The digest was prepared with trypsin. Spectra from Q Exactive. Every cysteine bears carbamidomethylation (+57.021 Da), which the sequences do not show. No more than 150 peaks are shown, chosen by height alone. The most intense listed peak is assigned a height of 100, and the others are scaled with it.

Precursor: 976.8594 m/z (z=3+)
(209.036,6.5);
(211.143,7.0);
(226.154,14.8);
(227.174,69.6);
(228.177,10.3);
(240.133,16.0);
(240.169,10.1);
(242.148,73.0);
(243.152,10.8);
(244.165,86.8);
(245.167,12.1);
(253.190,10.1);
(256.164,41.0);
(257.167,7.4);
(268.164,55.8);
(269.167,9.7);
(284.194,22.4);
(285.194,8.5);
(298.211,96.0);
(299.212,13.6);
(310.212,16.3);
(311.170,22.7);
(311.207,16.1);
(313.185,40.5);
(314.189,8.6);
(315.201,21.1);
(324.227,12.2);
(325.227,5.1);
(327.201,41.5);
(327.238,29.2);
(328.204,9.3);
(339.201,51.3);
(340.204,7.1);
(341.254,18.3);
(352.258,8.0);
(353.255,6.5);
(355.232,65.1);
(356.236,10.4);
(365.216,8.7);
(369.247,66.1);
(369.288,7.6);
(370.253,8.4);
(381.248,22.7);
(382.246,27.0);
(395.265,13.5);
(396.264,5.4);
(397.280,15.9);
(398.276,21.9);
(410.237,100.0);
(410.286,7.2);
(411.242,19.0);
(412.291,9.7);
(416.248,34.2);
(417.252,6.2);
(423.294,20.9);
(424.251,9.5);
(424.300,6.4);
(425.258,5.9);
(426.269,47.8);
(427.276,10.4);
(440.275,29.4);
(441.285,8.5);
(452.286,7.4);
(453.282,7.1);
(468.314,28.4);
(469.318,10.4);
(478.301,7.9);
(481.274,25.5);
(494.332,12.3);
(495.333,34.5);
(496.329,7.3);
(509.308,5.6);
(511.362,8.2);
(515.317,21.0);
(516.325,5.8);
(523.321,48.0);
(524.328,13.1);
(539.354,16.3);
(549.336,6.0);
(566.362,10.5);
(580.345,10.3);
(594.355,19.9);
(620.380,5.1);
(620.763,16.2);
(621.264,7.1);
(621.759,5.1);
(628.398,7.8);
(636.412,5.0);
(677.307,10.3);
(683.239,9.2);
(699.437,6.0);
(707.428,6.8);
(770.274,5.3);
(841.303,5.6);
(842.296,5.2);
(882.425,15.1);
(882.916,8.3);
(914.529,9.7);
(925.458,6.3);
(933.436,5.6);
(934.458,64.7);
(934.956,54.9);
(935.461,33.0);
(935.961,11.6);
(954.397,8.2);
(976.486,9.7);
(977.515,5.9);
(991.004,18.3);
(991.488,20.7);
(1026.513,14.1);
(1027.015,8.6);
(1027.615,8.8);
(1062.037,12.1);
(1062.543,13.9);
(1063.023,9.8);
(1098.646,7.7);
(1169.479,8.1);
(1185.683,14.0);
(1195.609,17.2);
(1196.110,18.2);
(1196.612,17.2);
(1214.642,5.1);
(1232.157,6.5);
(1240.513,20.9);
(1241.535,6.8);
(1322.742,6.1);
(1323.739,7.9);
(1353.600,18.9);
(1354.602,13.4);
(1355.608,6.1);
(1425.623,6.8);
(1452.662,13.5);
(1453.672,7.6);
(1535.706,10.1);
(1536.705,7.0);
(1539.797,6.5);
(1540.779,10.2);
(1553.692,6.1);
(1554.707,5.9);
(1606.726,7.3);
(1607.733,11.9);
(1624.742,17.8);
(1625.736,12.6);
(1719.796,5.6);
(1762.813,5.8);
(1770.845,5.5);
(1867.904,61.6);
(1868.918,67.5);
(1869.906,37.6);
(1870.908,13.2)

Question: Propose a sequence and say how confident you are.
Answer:
1) LLAAVAPAVAALPACGCHSALTNAIVTAPK	0.99

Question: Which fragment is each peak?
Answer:
y2: 244.165
y3: 315.201
y4: 416.248
y5: 515.317
y6: 628.398
y7: 699.437
y9: 914.529
y10: 1027.615
y11: 1098.646
y12: 1185.683
y13: 1322.742
y15: 1539.797
y17: 1770.845
y18: 1867.904
y18²⁺: 934.458
y19²⁺: 991.004
y20²⁺: 1026.513
y21²⁺: 1062.037
y24²⁺: 1195.609
b2: 227.174
b3: 298.211
b4: 369.247
b5: 468.314
b6: 539.354
b7: 636.412
y2-H2O: 226.154
y18-H2O²⁺: 925.458
a4: 341.254
a6: 511.362
internal-APA: 240.133
internal-AAV: 242.148
internal-LAA: 256.164
internal-VAP: 268.164
internal-AIV: 284.194
internal-AAVA: 313.185
internal-AVAP: 339.201
internal-LAAV: 355.232
internal-PAVAA: 410.237
internal-PAVAAL: 523.321
internal-PACGCH: 683.239
b2 iso1: 228.177
internal-AAV iso1: 243.152
y2 iso1: 245.167
internal-LAA iso1: 257.167
internal-VAP iso1: 269.167
b3 iso1: 299.212
internal-AAVA iso1: 314.189
internal-AVAP iso1: 340.204
internal-LAAV iso1: 356.236
b4 iso1: 370.253
internal-PAVAA iso1: 411.242
y4 iso1: 417.252
b5 iso1: 469.318
y5 iso1: 516.325
internal-PAVAAL iso1: 524.328
y18²⁺ iso1: 934.956
y18²⁺ iso2: 935.461
y18²⁺ iso3: 935.961
y20²⁺ iso1: 1027.015
y21²⁺ iso1: 1062.543
y24²⁺ iso1: 1196.110
y24²⁺ iso2: 1196.612
y13 iso1: 1323.739
y18 iso1: 1868.918
y18 iso2: 1869.906
y18 iso3: 1870.908

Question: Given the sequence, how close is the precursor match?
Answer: Theory gives m/z 976.8648; the error is then -5.5 ppm.

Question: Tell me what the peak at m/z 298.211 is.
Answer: That peak, m/z 298.211, is b3: the first 3 residues (LLA), charge 1+.

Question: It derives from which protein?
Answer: S-methyl-5'-thioadenosine phosphorylase (mtnP, A0A0K2GHH8), residues 245 to 274.

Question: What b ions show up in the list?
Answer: b2, b3, b4, b5, b6 and b7.